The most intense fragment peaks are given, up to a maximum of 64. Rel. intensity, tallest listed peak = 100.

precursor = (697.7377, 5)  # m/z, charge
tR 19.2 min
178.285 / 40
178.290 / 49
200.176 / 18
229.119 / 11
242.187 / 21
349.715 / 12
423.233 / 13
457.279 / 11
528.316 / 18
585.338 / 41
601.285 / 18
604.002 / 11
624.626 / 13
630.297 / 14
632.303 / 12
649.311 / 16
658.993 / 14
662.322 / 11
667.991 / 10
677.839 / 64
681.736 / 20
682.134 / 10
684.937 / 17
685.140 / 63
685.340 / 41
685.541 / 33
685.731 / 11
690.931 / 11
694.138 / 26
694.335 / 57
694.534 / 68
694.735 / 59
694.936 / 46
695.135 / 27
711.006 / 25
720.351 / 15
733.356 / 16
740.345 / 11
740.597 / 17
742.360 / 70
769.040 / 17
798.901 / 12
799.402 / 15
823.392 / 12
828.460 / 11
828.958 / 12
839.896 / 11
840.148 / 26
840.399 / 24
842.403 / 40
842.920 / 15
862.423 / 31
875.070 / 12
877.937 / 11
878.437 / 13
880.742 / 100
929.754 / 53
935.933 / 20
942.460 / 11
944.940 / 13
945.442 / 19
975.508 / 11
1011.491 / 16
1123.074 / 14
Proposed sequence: KTNLAGLM(ox)DGYFHHEASIEGGQHLNVNVM(ox)NR
Confidence in the match: 0.99
Precursor mass error: +3.1 ppm
Matched intensity: 68%
Cleavages seen: 16 of 30
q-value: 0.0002
Species: Escherichia coli
Order not fixed by the main ion series: K1-L4, D9-G10, F12-H14, G20-H23, N25-V26, N27-R31
Ion assignments:
880.742: y23+++
742.360: y13++
694.534: prec-NH3^5 isotope
677.839: y12++
685.140: prec-CH4SO^5 isotope
694.735: prec-NH3^5 2nd isotope
694.335: prec-NH3^5
929.754: y24+++
694.936: prec-NH3^5 3rd isotope
685.340: prec-CH4SO^5 2nd isotope
585.338: b6
685.541: prec-CH4SO^5 3rd isotope
862.423: y7
694.138: prec-H2O^5
711.006: b19+++
935.933: b17-H2O++
945.442: b17++ isotope
601.285: b16+++
528.316: b5
769.040: y20+++
684.937: prec-CH4SO^5
733.356: y13-H2O++
649.311: y5
799.402: y14++ isotope
630.297: b17+++
878.437: y16++ isotope
944.940: b17++
423.233: b8++
349.715: b7++
823.392: y21+++
798.901: y14++
457.279: b4
942.460: y17++
877.937: y16++
975.508: y8
667.991: b18+++

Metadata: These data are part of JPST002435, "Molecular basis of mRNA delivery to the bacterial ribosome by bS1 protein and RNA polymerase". Taxonomy: Escherichia coli. Sample conditions: fraction: peptide SEC fraction 6. The digest was prepared with trypsin. Mass spectrometer: Orbitrap Fusion Lumos. Fragmentation method: HCD.